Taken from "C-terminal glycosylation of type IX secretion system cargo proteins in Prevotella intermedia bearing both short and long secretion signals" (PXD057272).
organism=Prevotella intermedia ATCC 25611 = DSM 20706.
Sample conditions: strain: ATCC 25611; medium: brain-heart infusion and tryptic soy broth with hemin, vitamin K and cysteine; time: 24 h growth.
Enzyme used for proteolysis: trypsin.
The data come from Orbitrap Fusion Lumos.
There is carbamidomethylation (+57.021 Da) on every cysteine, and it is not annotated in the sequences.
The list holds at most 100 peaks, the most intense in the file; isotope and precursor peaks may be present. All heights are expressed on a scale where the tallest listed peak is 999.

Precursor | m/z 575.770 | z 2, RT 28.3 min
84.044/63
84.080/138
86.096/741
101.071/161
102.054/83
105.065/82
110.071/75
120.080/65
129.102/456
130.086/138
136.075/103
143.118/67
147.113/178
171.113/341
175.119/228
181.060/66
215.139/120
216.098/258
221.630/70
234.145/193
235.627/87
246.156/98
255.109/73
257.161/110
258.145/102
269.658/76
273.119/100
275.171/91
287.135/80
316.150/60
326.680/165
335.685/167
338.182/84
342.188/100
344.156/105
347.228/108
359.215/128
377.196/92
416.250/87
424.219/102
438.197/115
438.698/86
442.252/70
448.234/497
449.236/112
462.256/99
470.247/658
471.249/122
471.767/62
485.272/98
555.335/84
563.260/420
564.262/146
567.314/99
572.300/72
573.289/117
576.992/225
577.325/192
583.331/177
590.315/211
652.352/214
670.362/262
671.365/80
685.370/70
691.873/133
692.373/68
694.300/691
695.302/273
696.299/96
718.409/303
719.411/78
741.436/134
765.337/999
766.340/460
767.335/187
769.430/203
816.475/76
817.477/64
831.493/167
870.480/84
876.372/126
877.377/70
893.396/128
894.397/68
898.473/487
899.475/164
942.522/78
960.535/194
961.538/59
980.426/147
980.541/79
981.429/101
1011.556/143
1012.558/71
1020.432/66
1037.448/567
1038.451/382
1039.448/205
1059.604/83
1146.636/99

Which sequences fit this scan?
IGSQAMDAMAR
Match confidence: 99%
Competing matches: none close

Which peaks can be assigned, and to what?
{"84.044": "Q-NH3 immonium", "86.096": "L/I immonium", "101.071": "Q immonium", "143.118": "a2", "171.113": "b2", "175.119": "y1", "246.156": "y2", "255.109": "int(GSQ-H2O)", "258.145": "b3", "273.119": "int(GSQ)", "287.135": "int(SQA)", "344.156": "int(GSQA)", "377.196": "y3", "438.197": "y8-H2O^2+", "438.698": "y8-H2O^2+ 13C", "448.234": "y4", "449.236": "y4 13C", "563.260": "y5", "564.262": "y5 13C", "694.300": "y6", "695.302": "y6 13C", "765.337": "y7", "766.340": "y7 13C", "876.372": "y8-NH3", "877.377": "y8-NH3 13C", "893.396": "y8", "894.397": "y8 13C", "980.426": "y9", "981.429": "y9 13C", "1020.432": "y10-NH3", "1037.448": "y10", "1038.451": "y10 13C", "1039.448": "y10 13C2"}

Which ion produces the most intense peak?
The identity of the m/z 765.337 peak is y7: the last 7 residues (AMDAMAR), charge 1+.

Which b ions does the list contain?
b2 and b3.

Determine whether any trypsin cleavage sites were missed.
Missed cleavages: none.